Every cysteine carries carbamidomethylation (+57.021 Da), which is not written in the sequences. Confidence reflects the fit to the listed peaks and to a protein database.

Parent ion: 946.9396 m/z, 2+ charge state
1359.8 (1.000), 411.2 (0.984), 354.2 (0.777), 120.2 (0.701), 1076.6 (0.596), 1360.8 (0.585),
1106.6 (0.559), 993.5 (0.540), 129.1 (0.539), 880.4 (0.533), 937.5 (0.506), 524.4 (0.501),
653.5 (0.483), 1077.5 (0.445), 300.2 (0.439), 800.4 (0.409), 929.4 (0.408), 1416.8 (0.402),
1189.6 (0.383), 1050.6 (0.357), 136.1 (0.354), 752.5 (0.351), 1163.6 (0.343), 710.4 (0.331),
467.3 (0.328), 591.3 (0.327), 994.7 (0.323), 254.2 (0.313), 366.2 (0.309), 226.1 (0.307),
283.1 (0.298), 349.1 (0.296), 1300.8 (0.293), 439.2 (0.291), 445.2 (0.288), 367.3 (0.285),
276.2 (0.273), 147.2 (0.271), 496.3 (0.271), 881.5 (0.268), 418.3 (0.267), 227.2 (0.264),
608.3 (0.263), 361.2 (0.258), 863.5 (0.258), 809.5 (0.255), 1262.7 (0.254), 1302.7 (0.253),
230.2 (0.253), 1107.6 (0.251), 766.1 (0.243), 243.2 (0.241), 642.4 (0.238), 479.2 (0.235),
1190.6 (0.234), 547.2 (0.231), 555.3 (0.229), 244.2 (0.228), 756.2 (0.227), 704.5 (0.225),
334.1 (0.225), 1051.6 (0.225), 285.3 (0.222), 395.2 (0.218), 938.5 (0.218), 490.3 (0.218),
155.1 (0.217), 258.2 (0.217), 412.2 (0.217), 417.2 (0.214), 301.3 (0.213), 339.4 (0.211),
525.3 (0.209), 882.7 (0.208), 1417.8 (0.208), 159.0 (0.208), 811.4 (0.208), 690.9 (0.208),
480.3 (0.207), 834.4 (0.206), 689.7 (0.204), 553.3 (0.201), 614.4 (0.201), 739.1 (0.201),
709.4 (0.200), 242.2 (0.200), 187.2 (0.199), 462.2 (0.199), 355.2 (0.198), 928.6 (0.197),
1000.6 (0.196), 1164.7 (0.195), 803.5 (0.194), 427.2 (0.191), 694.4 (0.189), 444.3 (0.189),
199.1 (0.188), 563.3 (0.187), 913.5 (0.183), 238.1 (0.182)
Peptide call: ADFQELLFESASCFTK
ID confidence: 99%
Modified residues: only the fixed ones
Calculated monoisotopic mass: 1891.8662 Da
Precursor mass error: -0.8 ppm
Share of listed intensity explained: 24%
Bond coverage: 12 of 15
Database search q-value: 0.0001
Precursor neutral mass: 1891.865 Da
Fragment assignments: 120.2 -> immonium F; 129.1 -> y1-H2O; 147.2 -> y1; 159.0 -> a2; 187.2 -> b2; 230.2 -> y2-H2O; 334.1 -> b3; 395.2 -> y3; 444.3 -> b4-H2O; 445.2 -> b4-NH3; 462.2 -> b4; 555.3 -> y4; 563.3 -> a5; 591.3 -> b5; 642.4 -> y5; 704.5 -> b6; 800.4 -> y7; 929.4 -> y8; 1076.6 -> y9; 1077.5 -> y9 13C; 1189.6 -> y10; 1190.6 -> y10 13C; 1302.7 -> y11

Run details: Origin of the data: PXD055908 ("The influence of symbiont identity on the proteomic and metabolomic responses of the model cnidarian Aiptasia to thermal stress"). The sample comes from Exaiptasia diaphana. For digestion, trypsin was used. The instrument was Orbitrap Fusion Lumos, and the fragmentation method was HCD. Fragment tolerance: 0.5 m/z.